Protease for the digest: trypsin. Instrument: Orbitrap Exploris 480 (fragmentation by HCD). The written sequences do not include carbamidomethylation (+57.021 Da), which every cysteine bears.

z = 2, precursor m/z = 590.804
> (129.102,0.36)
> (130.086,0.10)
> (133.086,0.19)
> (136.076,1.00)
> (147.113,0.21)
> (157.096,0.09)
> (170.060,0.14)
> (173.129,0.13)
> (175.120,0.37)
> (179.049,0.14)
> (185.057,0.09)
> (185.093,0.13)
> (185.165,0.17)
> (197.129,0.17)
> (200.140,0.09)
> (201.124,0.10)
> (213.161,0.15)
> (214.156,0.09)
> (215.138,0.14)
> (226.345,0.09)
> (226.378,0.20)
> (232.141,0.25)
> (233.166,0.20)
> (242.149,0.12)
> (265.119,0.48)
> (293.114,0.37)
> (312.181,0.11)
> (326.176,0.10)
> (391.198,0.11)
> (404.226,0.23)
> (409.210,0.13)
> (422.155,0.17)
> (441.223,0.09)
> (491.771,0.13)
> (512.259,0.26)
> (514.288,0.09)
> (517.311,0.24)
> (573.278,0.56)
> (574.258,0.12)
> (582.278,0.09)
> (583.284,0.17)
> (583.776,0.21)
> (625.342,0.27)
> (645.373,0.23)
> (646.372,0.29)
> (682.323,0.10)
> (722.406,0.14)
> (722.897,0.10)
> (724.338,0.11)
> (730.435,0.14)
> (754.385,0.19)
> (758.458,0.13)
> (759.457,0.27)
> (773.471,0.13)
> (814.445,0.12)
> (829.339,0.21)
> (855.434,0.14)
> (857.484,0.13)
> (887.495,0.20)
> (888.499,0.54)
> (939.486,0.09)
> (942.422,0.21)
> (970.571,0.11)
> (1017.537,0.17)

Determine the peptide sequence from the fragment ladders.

The 2+ precursor at m/z 590.804 corresponds to a neutral mass of 1179.593 Da.

In the y series, reading runs from the C-terminus and begins at water plus a proton (19.018):
y1 175.120: +156.102 = R
y2 312.181: +137.061 = H
y3 441.223: +129.042 = E
y4 512.259: +71.036 = A
y5 625.342: +113.083 = L/I
y6 754.385: +129.043 = E
y7 855.434: +101.049 = T
The gap from the last y ion to the whole peptide (MH+) is 325.17, which corresponds to an unread stretch

Together the steps give (325.17 Da)TELAEHR, with each open stretch written as its mass. L is written for L/I.

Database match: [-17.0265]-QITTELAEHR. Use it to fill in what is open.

- [-17.0265]-QIT: calculated 325.164, observed 325.17
Whole peptide: calculated 1179.588 Da, measured 1179.593.

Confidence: 95%
Ion assignments: 175.120 -> y1, 197.129 -> a2, 312.181 -> y2, 326.176 -> b3, 409.210 -> b4-H2O, 441.223 -> y3, 512.259 -> y4, 625.342 -> y5, 754.385 -> y6, 855.434 -> y7
Likely interfering peptide: YEELQITAGR (2+), giving 232.141 -> y2, 293.114 -> b2, 404.226 -> y4, 422.155 -> b3, 517.311 -> y5, 645.373 -> y6, 758.458 -> y7, 887.495 -> y8